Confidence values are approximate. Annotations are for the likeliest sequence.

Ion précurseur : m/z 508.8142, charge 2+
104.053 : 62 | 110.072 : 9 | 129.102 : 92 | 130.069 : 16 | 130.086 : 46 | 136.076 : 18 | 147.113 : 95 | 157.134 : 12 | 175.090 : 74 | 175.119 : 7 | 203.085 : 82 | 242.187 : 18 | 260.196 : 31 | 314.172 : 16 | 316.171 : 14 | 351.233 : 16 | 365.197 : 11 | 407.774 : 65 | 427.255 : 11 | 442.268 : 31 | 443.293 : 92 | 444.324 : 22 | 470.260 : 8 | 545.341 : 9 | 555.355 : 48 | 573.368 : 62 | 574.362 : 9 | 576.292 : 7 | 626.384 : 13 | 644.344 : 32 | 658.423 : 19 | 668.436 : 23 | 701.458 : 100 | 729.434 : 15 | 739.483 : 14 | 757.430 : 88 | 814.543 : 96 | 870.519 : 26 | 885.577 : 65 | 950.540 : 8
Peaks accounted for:
| m/z | ion |
|---|---|
| 147.113 | y1 +K |
| 260.196 | y2 +I |
| 444.324 | y4 +AL |
| 573.368 | y5 +E |
| 701.458 | y6 +K |
| 351.233 | y6^2 |
| 814.543 | y7 +L |
| 407.774 | y7^2 |
| 885.577 | y8 +A |
| 443.293 | y8^2 |
| 203.085 | b2 +MA |
| 316.171 | b3 +L |
| 644.344 | b6 +KEA |
| 757.430 | b7 +L |
| 870.519 | b8 +I |
| 129.102 | y1-H2O |
| 130.086 | y1-NH3 |
| 242.187 | y2-H2O |
| 555.355 | y5-H2O |
| 175.090 | a2 |
| 729.434 | a7 |
| 314.172 | internal EAL |
| 427.255 | internal EALI |
| 442.268 | internal ALKE |
| 104.053 | immonium M |
Likeliest peptide: MALKEALIK
Estimated confidence: 0.99
Runners-up: none in contention
Modified residues: none | Elemental formula: C46H85N11O12S | Calculated monoisotopic mass: 1015.6100 Da | Explained intensity: 88% | Bond coverage: 8 of 8 | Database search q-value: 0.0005 | Organism: Methanococcus maripaludis | Neutral mass: 1015.614 Da | Order taken from the database: none

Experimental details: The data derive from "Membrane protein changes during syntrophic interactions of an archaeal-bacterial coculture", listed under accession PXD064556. Organisms in this study: Nitratidesulfovibrio vulgaris str. Hildenborough and Methanococcus maripaludis S2. Sample conditions: treatment: monoculture; material: whole cells; medium: CCMA medium, anaerobic, 37 °C; time: stationary phase. Peptides were generated by digestion with trypsin. These are HCD spectra acquired on Orbitrap Exploris 480.